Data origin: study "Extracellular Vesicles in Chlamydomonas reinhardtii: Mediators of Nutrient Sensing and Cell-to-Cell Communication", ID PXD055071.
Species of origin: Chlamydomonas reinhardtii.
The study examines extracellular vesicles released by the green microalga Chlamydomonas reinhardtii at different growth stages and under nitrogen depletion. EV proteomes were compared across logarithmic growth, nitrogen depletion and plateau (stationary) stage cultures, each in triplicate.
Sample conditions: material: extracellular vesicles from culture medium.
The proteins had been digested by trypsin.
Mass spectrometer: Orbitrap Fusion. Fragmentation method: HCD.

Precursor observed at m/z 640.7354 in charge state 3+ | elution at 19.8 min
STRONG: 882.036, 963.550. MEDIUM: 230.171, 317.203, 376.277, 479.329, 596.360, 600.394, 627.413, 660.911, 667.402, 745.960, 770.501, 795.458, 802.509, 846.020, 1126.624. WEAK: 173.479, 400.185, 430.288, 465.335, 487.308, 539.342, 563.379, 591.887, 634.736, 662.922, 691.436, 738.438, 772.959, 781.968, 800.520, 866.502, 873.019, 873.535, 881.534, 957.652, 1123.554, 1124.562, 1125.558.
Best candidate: (+229.16)-SIGIK(+229.16)PAGAAGYK(+229.16)
Conf.: high, 99%
Also possible: none in contention
Mods: a TMT 6/10/11-plex tag on the N-terminus, a TMT 6/10/11-plex tag on K5 and a TMT 6/10/11-plex tag on K13; Elemental formula: C80[13C]12H153N18[15N]3O22; Calculated monoisotopic mass: 1919.1813 Da; Precursor mass error: +1.6 ppm; Share of listed intensity explained: 59%; Backbone bonds with an ion: 12 of 12; Measured neutral mass: 1919.184 Da
Marked peaks:
ion	m/z
whole tag	230.171
b1	317.203
y1	376.277
b2	430.288
b5^2	479.329
b3	487.308
y2	539.342
b7^2	563.379
b8^2	591.887
y3	596.360
b4	600.394
b9^2	627.413
precursor-H2O^3	634.736
y9^2	660.911
b10^2	662.922
y4	667.402
b11^2	691.436
y5	738.438
y11^2	745.960
b12^2	772.959
y6	795.458
y12^2	802.509
y7	866.502
b5	957.652
y8	963.550